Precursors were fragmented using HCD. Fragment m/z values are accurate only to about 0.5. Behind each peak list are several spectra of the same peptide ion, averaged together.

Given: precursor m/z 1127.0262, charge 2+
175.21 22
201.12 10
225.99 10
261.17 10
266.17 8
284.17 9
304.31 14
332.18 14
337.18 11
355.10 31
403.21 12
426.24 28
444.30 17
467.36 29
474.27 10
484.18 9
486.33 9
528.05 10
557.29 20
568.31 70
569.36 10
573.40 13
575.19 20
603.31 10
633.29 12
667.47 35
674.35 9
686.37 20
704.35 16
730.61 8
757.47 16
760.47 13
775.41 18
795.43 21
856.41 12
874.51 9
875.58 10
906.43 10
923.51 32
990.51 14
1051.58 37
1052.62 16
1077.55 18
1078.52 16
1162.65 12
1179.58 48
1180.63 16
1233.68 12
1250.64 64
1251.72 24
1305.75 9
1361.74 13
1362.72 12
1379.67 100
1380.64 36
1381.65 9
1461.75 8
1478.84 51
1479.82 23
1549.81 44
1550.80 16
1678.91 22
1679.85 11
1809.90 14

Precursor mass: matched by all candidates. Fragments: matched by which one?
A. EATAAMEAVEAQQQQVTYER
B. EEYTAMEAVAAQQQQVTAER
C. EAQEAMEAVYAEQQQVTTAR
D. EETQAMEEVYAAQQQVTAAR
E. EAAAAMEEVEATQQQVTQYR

Which one? A, EATAAMEAVEAQQQQVTYER.

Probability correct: 99%
Fragment matches: y1 at 175.21, b2 at 201.12, b3-H2O at 284.17, y2 at 304.31, b4-H2O at 355.10, b5-H2O at 426.24, b5 at 444.30, y3 at 467.36, b6-H2O at 557.29, y4 at 568.31, y4 isotope at 569.36, b6 at 575.19, y5 at 667.47, b7-H2O at 686.37, b7 at 704.35, b8-H2O at 757.47, b8 at 775.41, y6 at 795.43, b9-H2O at 856.41, b9 at 874.51, y7-NH3 at 906.43, y7 at 923.51, y8 at 1051.58, y8 isotope at 1052.62, y9-NH3 at 1162.65, y9 at 1179.58, y9 isotope at 1180.63, y10-NH3 at 1233.68, y10 at 1250.64, y10 isotope at 1251.72, y11-H2O at 1361.74, y11 at 1379.67, y11 isotope at 1380.64, y12-NH3 at 1461.75, y12 at 1478.84, y12 isotope at 1479.82, y13 at 1549.81, y13 isotope at 1550.80, y14 at 1678.91, y14 isotope at 1679.85, y15 at 1809.90